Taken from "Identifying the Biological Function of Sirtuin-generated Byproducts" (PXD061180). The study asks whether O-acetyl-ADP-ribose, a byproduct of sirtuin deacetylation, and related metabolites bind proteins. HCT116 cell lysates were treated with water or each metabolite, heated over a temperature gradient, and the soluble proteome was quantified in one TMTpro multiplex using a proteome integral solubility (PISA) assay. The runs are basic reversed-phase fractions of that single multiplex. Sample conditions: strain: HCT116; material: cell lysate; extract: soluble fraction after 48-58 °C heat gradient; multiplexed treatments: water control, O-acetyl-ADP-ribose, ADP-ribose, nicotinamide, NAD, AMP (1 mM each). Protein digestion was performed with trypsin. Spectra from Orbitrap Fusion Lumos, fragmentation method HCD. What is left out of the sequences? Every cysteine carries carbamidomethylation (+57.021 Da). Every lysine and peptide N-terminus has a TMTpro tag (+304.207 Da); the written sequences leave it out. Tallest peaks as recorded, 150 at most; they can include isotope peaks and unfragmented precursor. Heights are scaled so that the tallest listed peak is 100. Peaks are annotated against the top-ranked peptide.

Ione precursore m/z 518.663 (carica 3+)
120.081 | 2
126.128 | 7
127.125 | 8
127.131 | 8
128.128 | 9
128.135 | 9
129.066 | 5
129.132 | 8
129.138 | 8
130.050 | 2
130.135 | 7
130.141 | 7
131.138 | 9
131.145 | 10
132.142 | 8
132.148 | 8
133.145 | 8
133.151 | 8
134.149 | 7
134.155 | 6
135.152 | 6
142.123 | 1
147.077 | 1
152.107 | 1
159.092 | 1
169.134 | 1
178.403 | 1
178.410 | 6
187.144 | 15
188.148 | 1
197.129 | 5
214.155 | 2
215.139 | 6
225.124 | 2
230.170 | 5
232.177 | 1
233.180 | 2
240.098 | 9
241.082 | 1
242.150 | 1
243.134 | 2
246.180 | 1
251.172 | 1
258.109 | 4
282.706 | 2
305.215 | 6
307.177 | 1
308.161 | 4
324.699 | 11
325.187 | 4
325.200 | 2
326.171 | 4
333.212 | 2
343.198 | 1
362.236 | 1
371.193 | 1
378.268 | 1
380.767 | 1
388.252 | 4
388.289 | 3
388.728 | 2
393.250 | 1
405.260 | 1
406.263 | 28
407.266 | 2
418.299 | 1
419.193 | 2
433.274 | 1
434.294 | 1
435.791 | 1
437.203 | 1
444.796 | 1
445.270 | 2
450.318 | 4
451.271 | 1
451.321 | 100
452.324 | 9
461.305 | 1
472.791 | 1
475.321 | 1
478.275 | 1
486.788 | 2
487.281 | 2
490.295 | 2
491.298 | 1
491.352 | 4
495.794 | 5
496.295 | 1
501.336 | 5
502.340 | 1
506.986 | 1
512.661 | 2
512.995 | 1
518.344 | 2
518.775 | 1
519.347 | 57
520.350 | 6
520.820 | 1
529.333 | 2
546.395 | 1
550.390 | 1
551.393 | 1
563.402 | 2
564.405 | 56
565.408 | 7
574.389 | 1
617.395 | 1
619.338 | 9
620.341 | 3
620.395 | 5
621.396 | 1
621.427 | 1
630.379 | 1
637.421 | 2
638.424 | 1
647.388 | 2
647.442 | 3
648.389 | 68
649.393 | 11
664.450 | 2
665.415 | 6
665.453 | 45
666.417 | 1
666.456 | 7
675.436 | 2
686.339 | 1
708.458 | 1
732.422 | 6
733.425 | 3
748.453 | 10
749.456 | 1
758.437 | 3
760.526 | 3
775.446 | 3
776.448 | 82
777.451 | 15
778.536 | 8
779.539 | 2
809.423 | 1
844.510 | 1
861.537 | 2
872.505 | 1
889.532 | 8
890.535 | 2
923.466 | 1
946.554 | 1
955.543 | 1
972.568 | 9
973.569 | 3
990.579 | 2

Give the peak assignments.
126.13 -> tag reporter, 127.13 -> tag reporter, 127.13 -> tag reporter, 128.13 -> tag reporter, 128.14 -> tag reporter, 129.13 -> tag reporter, 129.14 -> tag reporter, 130.14 -> tag reporter, 130.14 -> tag reporter, 131.14 -> tag reporter, 131.15 -> tag reporter, 132.14 -> tag reporter, 132.15 -> tag reporter, 133.15 -> tag reporter, 133.15 -> tag reporter, 134.15 -> tag reporter, 134.16 -> tag reporter, 135.15 -> tag reporter, 187.14 -> int. LT-28, 188.15 -> int. LT-28 13C, 197.13 -> int. LT-18, 214.16 -> int. QL-28, 215.14 -> int. LT, 225.12 -> int. IE-18, 240.10 -> int. EQ-18, 242.15 -> int. QL, 243.13 -> int. IE, 258.11 -> int. EQ, 282.71 -> y_2^2, 305.22 -> tag ion, 325.19 -> int. QLT-18, 343.20 -> int. QLT, 371.19 -> int. IEQ, 378.27 -> a_1, 380.77 -> y_4-18^2, 406.26 -> b_1, 407.27 -> b_1 13C, 434.29 -> y_1-17, 444.80 -> y_5-18^2, 451.32 -> y_1, 452.32 -> y_1 13C, 491.35 -> a_2, 501.34 -> b_2-18, 502.34 -> b_2-18 13C, 512.66 -> prec-18^3, 513.00 -> prec-18^3 13C, 546.40 -> y_2-18, 564.41 -> y_2, 565.41 -> y_2 13C, 620.40 -> a_3, 621.40 -> a_3 13C, 630.38 -> b_3-18, 647.44 -> y_3-18, 648.39 -> b_3, 649.39 -> b_3 13C, 665.45 -> y_3, 666.46 -> y_3 13C, 748.45 -> a_4, 749.46 -> a_4 13C, 758.44 -> b_4-18, 760.53 -> y_4-18, 776.45 -> b_4, 777.45 -> b_4 13C, 778.54 -> y_4, 779.54 -> y_4 13C, 861.54 -> a_5, 872.51 -> b_5-17, 889.53 -> b_5, 890.54 -> b_5 13C, 972.57 -> b_6-18, 973.57 -> b_6-18 13C, 990.58 -> b_6

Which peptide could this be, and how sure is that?
1) TIEQLTLK | confident, 99%

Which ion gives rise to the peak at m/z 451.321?
The identity of the m/z 451.321 peak is y_1: the last residue (K), charge 1+.